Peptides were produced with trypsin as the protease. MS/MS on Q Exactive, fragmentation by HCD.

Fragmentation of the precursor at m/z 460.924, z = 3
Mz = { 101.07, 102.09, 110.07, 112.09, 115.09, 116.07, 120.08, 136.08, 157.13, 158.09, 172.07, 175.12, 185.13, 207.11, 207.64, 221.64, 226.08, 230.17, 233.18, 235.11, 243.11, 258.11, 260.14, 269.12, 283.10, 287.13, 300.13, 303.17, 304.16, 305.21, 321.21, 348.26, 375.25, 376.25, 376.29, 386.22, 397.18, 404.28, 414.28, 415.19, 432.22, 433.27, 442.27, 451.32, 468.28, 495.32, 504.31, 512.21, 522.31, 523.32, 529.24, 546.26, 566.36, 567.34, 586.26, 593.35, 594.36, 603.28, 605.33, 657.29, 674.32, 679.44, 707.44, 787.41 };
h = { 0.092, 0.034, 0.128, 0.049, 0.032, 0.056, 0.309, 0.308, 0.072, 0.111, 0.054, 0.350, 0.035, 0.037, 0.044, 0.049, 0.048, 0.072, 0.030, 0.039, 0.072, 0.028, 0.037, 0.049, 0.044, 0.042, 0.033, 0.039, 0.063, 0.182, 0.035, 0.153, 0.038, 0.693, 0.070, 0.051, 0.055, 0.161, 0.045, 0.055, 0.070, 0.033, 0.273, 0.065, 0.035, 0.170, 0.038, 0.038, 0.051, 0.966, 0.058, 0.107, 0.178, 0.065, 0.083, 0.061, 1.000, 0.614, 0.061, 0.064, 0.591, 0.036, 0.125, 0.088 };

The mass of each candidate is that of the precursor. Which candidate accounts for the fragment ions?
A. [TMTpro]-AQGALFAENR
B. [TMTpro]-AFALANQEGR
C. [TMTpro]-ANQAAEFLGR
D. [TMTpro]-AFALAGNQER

(D)
b and y ions matched in the spectrum: 3 for A, 8 for B, 2 for C and 11 for D.

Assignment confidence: confident
Peak annotations:
101.07  imm. Q
112.09  imm. R-NH3
120.08  imm. F
157.13  AL-CO internal
158.09  y1-NH3
172.07  GN internal
175.12  y1
185.13  AL internal
243.11  NQ internal
258.11  QE internal
287.13  y2-NH3
300.13  GNQ internal
304.16  y2
305.21  tag ion
348.26  a1
376.25  b1
415.19  y3-NH3
432.22  y3
495.32  a2
523.32  b2
529.24  y4-NH3
546.26  y4
566.36  a3
586.26  y5-NH3
594.36  b3
603.28  y5
657.29  y6-NH3
674.32  y6
679.44  a4
707.44  b4
787.41  y7